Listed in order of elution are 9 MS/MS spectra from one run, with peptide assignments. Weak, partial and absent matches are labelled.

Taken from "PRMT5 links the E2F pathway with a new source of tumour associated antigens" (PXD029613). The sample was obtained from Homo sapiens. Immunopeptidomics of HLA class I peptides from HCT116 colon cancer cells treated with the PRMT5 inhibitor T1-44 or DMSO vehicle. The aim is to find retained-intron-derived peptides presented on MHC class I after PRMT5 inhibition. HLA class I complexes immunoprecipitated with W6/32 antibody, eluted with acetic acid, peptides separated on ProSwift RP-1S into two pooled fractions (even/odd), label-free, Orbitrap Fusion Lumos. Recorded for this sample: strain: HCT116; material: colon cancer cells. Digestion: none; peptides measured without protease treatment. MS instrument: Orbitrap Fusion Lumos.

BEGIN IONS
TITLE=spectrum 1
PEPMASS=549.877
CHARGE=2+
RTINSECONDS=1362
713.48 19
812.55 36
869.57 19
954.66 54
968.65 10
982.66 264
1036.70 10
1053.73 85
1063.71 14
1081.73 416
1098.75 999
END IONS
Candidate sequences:
- AKRTKKVGIV-(-0.98) - highly likely, 90%
Ions assigned: 713.48 = b6, 812.55 = b7, 869.57 = b8, 954.66 = a9, 982.66 = b9, 1098.75 = parent

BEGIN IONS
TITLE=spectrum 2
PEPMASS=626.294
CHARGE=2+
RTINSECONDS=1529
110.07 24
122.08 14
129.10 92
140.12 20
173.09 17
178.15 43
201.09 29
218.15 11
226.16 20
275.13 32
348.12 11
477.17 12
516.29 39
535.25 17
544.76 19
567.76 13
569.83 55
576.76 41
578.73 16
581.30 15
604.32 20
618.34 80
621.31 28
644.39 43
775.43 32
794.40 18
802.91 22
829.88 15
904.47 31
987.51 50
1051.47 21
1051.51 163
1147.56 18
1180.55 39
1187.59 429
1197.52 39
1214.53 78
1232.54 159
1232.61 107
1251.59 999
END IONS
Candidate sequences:
- AEM(+15.99)EMKNRQV - highly likely, 90%
Ions assigned: 173.09 = a2, 201.09 = b2, 348.12 = b3, 477.17 = b4, 516.29 = y4, 567.76 = b9^2+, 644.39 = y5, 775.43 = y6, 904.47 = y7, 987.51 = y8-CH4SO, 1051.51 = y8, 1180.55 = y9, 1251.59 = parent

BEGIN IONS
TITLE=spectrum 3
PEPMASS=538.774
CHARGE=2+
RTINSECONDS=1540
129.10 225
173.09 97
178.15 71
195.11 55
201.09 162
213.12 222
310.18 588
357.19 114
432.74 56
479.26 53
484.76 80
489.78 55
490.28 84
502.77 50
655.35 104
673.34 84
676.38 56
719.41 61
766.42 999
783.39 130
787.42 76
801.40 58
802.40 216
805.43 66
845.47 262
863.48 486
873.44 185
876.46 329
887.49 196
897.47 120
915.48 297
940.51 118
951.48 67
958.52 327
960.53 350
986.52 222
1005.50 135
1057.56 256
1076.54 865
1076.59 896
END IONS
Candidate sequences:
- AEAEQMAKKA - highly likely, 90%
Ions assigned: 173.09 = a2, 201.09 = b2, 676.38 = y6, 787.42 = y7-H2O, 805.43 = y7, 876.46 = y8, 1005.50 = y9, 1076.54 = parent

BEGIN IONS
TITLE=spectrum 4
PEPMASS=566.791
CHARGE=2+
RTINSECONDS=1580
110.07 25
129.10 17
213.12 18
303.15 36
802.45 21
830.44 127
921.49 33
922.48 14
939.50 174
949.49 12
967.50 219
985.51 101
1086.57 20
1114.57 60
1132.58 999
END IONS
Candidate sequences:
- KRVETSEHF - highly likely, 90%
Ions assigned: 110.07 = H immonium, 303.15 = y2, 802.45 = a7, 830.44 = b7, 939.50 = a8, 949.49 = b8-H2O, 967.50 = b8, 1132.58 = parent

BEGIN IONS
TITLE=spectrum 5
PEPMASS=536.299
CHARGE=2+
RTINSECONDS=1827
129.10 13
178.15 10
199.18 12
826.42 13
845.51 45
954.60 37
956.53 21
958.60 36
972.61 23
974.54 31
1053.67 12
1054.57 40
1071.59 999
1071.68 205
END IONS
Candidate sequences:
- REQSSRVLP - about even, 60%
Ions assigned: 826.42 = b7-NH3, 956.53 = b8, 1071.59 = parent

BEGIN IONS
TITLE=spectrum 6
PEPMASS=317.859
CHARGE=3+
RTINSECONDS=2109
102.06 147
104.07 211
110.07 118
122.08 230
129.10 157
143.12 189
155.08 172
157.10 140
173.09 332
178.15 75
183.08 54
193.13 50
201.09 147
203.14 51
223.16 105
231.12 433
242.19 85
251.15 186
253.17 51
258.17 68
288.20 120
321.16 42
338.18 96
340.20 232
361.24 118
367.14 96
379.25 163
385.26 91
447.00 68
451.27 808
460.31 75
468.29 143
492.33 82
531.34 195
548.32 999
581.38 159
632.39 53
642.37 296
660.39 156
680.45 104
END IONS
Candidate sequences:
- AEAVLKHIA - almost certain, 99%
Ions assigned: 102.06 = E immonium, 110.07 = H immonium, 173.09 = a2, 183.08 = b2-H2O, 201.09 = b2, 203.14 = y2, 340.20 = y3, 379.25 = LKH internal, 451.27 = y4-NH3, 468.29 = y4, 492.33 = LKHI internal, 581.38 = y5, 680.45 = y6

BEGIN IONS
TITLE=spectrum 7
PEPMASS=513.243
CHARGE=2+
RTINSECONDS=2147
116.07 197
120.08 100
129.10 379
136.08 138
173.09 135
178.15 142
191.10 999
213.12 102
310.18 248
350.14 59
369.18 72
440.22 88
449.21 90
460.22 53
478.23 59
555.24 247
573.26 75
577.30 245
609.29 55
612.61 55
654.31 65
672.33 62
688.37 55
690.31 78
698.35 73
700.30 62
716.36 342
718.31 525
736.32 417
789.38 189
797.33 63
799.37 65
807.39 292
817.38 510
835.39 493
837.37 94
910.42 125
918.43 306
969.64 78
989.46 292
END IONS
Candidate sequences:
- EEKADYVTA - highly likely, 90%
Ions assigned: 136.08 = Y immonium, 173.09 = y2-H2O, 191.10 = y2, 350.14 = ADY internal, 369.18 = b3-H2O, 440.22 = b4-H2O, 449.21 = ADYV internal, 478.23 = KADY internal, 555.24 = b5-H2O, 573.26 = b5, 718.31 = b6-H2O, 736.32 = b6, 807.39 = a7, 817.38 = b7-H2O, 835.39 = b7, 918.43 = b8-H2O

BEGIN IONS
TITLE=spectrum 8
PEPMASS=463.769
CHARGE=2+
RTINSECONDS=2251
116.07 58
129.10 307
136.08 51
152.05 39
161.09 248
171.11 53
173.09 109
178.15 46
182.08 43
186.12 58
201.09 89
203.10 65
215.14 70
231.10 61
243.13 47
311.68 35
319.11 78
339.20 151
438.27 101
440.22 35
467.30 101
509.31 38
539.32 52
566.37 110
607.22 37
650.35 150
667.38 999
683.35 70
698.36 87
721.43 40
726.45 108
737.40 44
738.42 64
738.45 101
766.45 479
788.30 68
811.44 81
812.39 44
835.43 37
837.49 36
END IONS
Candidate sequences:
- AEKPLQVAA - almost certain, 98%
Ions assigned: 161.09 = y2, 171.11 = VA internal, 173.09 = a2, 201.09 = b2, 339.20 = PLQ internal, 438.27 = PLQV internal, 467.30 = KPLQ internal, 509.31 = PLQVA internal, 539.32 = b5, 650.35 = b6-NH3, 667.38 = b6, 726.45 = y7, 738.45 = a7, 766.45 = b7, 837.49 = b8

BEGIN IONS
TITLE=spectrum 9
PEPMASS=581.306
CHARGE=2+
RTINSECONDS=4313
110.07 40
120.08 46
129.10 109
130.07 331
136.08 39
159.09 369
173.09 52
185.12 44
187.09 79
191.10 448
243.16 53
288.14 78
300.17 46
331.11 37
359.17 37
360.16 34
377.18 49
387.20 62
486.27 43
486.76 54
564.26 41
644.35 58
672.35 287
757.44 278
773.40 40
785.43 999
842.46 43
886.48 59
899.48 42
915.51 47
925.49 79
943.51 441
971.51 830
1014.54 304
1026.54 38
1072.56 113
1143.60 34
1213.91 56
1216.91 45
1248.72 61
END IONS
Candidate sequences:
- TERVWLWTA - almost certain, 99%
Ions assigned: 159.09 = W immonium, 173.09 = y2-H2O, 191.10 = y2, 288.14 = WT internal, 300.17 = WL internal, 359.17 = y3-H2O, 377.18 = y3, 387.20 = b3, 486.27 = b4, 644.35 = a5, 672.35 = b5, 757.44 = a6, 785.43 = b6, 943.51 = a7, 971.51 = b7, 1072.56 = b8